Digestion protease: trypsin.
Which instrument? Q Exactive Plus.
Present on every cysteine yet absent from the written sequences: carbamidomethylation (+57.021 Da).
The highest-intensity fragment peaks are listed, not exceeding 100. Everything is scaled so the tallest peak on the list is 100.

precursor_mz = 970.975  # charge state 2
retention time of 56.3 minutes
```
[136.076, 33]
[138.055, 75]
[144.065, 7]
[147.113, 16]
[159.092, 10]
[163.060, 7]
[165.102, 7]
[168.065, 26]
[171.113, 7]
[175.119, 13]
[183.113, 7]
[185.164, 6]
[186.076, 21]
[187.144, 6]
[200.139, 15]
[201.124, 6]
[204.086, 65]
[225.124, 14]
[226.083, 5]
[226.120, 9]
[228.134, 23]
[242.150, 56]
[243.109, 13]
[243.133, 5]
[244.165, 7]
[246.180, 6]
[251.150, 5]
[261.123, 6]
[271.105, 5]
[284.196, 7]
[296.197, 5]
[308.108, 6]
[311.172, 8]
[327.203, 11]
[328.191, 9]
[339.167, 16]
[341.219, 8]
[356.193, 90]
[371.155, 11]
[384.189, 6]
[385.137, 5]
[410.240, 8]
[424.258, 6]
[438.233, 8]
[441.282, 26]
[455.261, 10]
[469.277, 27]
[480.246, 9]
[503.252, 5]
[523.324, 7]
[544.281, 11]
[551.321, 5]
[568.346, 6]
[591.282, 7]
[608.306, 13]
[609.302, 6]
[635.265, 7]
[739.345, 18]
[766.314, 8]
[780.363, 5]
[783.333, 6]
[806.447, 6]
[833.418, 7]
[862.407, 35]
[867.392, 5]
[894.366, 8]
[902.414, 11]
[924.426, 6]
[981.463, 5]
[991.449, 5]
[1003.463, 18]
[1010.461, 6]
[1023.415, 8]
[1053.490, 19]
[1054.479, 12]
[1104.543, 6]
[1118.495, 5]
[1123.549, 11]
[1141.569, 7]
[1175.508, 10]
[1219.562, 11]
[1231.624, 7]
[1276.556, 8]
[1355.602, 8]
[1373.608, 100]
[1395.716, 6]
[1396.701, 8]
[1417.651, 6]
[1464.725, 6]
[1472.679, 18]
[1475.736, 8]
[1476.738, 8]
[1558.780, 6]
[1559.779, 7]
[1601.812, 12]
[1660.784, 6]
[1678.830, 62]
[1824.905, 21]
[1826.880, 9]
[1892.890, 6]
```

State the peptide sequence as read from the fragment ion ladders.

Charge 2+ and m/z 970.975 put the neutral mass of the precursor at 1939.935 Da.

In the y series, reading runs from the C-terminus and begins at water plus a proton (19.018):
y1 147.113: +128.095 = K
y? 480.246: +333.133 = maybe F + W, or M(+15.99) + W; order not shown
y? 608.306: +128.060 = Q
y? 739.345: +131.039 = M
y? 902.414: +163.069 = Y
y? 1003.463: +101.049 = T
y? 1118.495: +115.032 = D
y? 1175.508: +57.013 = G
y? 1276.556: +101.048 = T
y? 1373.608: +97.052 = P
y? 1472.679: +99.071 = V
Step from the final y ion to the whole peptide (MH+): 468.26 = residues left unassigned

Beginning at a proton (1.007), read the b ions from the N-terminus:
b2 242.150: +241.143 = maybe L/I + Q; order not shown
b3 356.193: +114.043 = N
b4 469.277: +113.084 = L/I
b5 568.346: +99.069 = V

What the steps support is <gap 241.143>NLVPTGDTYMQ<gap 333.133>K; they leave the rest open. I and L are not distinguished.

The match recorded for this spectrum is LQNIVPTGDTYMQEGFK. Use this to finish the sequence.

The gap of 241.143 is LQ, calculated 241.143.
The gap of 333.133 is EGF, calculated 333.132.
The whole peptide comes to 1939.935 Da, against 1939.935 measured.

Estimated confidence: 0.99
Fragment assignments: y1 (147.113), y4 (480.246), y5 (608.306), y6 (739.345), y7 (902.414), y8 (1003.463), y9 (1118.495), y10 (1175.508), y11 (1276.556), y12 (1373.608), y13 (1472.679), b2 (242.150), b3 (356.193), b4 (469.277), b5 (568.346), y5-NH3 (591.282), y12-H2O (1355.602), b2-NH3 (225.124), b3-NH3 (339.167), b5-NH3 (551.321), b8-NH3 (806.447), a4 (441.282), internal NIV (327.203), internal PTGD (371.155), internal NIVP (424.258), internal QNIV (455.261), internal PTGDTY (635.265), Imm-Y (136.076)